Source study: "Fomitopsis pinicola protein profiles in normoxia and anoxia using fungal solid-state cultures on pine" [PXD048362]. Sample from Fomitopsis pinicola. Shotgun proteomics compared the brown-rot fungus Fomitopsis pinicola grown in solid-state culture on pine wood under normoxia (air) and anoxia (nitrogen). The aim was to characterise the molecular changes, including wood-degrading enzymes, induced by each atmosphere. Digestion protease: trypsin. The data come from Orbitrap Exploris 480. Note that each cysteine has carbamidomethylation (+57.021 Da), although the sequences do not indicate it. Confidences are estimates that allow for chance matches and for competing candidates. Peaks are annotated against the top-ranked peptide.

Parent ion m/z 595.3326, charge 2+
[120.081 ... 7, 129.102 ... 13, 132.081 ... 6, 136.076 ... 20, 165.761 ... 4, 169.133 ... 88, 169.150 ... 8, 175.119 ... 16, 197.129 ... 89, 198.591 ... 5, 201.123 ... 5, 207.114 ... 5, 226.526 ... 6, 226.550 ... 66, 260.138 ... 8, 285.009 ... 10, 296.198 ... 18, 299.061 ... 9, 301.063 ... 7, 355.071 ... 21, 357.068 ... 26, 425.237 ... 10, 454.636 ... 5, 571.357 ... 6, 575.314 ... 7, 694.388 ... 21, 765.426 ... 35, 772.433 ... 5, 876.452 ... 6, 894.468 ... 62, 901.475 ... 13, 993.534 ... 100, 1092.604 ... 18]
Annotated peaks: 175.119 = y(1) +R, 694.388 = y(6), 765.426 = y(7) +A, 894.468 = y(8) +E, 993.534 = y(9) +V, 1092.604 = y(10) +V, 197.129 = b(2) +PV, 296.198 = b(3) +V, 425.237 = b(4) +E, 876.452 = y(8)-H2O, 169.133 = a(2), 136.076 = immonium Y
Best hit: PVVEAVGIYSR (prob. 99%)
Calculated monoisotopic mass: 1188.6503 Da; Error: +0.3 ppm; Intensity explained: 67%; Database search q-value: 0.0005; Neutral mass: 1188.651 Da; Residues whose order the peaks leave open: V6-S10